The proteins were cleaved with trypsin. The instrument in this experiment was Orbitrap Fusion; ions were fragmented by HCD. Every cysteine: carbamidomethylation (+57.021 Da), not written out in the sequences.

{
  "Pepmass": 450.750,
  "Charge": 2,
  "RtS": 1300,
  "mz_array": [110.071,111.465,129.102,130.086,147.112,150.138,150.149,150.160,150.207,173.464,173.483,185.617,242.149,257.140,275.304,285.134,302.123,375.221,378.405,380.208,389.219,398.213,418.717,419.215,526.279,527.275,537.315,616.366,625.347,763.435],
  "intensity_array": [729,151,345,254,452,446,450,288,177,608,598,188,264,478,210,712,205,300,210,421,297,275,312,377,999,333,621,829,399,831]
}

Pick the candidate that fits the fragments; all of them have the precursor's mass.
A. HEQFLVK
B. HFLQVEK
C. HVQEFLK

Answer: B (HFLQVEK).

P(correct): 99%
Identified fragments: 110.071: immonium H; 129.102: y1-H2O+; 130.086: y1-NH3+; 147.112: y1+; 242.149: internal LQ; 257.140: a2+; 285.134: b2+; 375.221: y3+; 380.208: b3-H2O+; 389.219: internal FLQ; 398.213: b3+; 526.279: b4+; 616.366: y5+; 625.347: b5+; 763.435: y6+